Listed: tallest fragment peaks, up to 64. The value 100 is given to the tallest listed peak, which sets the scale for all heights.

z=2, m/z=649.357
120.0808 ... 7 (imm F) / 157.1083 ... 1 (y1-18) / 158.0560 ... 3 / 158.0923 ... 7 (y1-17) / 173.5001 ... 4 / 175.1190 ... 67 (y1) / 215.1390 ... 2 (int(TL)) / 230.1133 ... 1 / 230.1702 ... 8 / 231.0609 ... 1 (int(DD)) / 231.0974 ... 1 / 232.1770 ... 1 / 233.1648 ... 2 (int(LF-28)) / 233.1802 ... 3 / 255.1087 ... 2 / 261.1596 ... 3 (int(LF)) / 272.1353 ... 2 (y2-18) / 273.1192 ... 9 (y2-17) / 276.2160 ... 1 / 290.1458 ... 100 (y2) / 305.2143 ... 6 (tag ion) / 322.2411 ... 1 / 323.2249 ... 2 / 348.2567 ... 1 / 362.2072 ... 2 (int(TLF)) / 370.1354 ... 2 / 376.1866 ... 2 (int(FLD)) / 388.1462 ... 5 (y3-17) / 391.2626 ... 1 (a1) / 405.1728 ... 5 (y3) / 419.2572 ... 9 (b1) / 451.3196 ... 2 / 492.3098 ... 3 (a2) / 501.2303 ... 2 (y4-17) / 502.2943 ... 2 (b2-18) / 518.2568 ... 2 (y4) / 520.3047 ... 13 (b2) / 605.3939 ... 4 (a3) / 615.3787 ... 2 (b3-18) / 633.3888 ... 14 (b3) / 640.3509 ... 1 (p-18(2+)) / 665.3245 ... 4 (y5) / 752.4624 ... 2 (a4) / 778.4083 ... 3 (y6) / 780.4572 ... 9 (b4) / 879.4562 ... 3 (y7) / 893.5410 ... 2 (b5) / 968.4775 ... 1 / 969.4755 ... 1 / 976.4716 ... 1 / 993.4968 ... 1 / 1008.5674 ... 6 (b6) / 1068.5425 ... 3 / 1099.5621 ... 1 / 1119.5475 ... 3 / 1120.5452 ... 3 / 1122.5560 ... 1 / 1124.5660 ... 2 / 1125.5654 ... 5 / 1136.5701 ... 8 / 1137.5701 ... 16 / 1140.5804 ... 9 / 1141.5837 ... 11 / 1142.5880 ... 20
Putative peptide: [TMTpro]-NTLFLDDR (confidence 0.99)
Mods: a TMTpro tag on the N-terminus
Monoisotopic mass: 1296.6999 Da
Bonds covered: 7 of 7
Protein: Acid ceramidase (Asah1, Q6P7S1)
Protein positions: 325-332

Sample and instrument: Source species: Rattus norvegicus. Conditions of this sample: material: whole brain. The digestion used trypsin. Tandem mass spectra were obtained on Orbitrap Fusion by means of HCD fragmentation.